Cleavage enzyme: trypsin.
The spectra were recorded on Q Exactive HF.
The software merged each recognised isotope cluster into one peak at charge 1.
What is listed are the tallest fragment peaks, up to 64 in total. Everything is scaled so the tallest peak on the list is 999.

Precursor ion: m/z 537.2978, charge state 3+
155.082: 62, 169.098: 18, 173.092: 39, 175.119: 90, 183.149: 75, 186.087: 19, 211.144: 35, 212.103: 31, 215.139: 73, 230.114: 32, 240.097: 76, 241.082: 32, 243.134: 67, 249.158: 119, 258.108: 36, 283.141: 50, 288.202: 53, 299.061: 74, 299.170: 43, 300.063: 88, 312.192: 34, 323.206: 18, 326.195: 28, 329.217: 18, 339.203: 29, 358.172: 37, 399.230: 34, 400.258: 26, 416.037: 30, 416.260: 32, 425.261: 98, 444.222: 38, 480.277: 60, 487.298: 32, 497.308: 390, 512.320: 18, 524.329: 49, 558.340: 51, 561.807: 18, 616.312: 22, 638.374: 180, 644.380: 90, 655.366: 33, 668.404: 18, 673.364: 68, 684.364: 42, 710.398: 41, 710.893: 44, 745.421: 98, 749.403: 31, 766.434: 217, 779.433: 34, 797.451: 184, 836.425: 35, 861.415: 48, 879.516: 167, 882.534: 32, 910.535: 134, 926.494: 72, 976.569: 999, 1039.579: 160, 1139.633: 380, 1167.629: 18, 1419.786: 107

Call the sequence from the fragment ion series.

At charge 3+, a precursor m/z of 537.2978 gives a neutral mass of 1608.872 Da.

We read the y series from the C-terminus, starting from water plus a proton (19.018):
y1 175.119: +156.101 = R
y2 288.202: +113.083 = L/I
y3 425.261: +137.059 = H
y4 524.329: +99.068 = V
y5 638.374: +114.045 = N
y6 766.434: +128.060 = Q
y7 879.516: +113.082 = L/I
y8 976.569: +97.053 = P
y9 1139.633: +163.064 = Y
Subtract the last y ion from the whole peptide (MH+): 470.25 = a gap, left open

The b series is read from the N-terminus and starts from a proton (1.007):
b2 173.092: +172.085 = possibly A + T
b4 358.172: +185.080 = possibly A + N, or G + Q

From b 358.172, y 1139.633 and the neutral mass: 113.08 = L/I

Reading, N- to C-terminus: [172.085][185.080]LYPLQNVHLR (unresolved stretches are given as masses). Read L as L or I.

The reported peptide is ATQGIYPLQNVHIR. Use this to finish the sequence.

AT accounts for the 172.085 gap (calc. 172.085).
QG accounts for the 185.080 gap (calc. 185.080).
Whole peptide: calculated 1608.874 Da, measured 1608.872.

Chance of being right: 0.99
Labelled peaks: 155.082 = b_2-18, 173.092 = b_2, 175.119 = y_1, 183.149 = PL-28 internal, 186.087 = QG internal, 211.144 = PL internal, 212.103 = TQ-18 internal, 230.114 = TQ internal, 283.141 = b_3-18, 288.202 = y_2, 299.170 = QGI internal, 339.203 = PLQ internal, 358.172 = b_4, 425.261 = y_3, 480.277 = y_8-17^2, 524.329 = y_4, 561.807 = y_9-17^2, 616.312 = b_6-18, 638.374 = y_5, 655.366 = y_11^2, 710.893 = y_12-17^2, 749.403 = y_6-17, 766.434 = y_6, 879.516 = y_7, 976.569 = y_8, 1139.633 = y_9